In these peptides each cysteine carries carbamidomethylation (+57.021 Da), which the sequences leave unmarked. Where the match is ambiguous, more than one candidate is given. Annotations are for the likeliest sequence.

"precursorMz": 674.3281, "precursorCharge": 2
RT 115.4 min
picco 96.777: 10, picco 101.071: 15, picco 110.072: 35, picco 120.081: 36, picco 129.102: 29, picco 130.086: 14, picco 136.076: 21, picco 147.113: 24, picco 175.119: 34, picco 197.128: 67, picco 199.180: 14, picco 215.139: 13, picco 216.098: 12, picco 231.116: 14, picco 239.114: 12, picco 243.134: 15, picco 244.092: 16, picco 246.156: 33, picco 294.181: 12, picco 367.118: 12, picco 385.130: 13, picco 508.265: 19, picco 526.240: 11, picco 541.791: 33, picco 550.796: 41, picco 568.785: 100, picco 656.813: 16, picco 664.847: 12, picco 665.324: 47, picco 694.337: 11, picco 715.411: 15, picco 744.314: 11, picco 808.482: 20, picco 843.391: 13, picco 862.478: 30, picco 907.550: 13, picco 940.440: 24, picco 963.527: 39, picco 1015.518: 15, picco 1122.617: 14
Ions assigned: {"110.072": "H immonium", "120.081": "F immonium", "175.119": "y1", "246.156": "y2", "367.118": "b3-H2O", "385.130": "b3", "541.791": "y9-H2O 2+", "550.796": "y9 2+", "665.324": "parent-H2O 2+", "715.411": "y6", "862.478": "y7", "963.527": "y8"}
Leading candidate: CSHTFNLLEAR 0.99
Bonds covered: 6 of 10
Precursor neutral mass: 1346.642 Da
Order taken from the database: C1-S2, N6-E9

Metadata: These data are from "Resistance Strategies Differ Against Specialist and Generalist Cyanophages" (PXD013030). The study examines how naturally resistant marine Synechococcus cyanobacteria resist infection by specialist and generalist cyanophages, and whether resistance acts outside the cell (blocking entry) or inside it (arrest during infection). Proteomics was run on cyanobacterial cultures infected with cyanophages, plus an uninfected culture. Sample details: organism: Synechococcus; treatment: cyanophage infection. Protease: trypsin. Fragmentation by HCD; spectra measured on Q Exactive.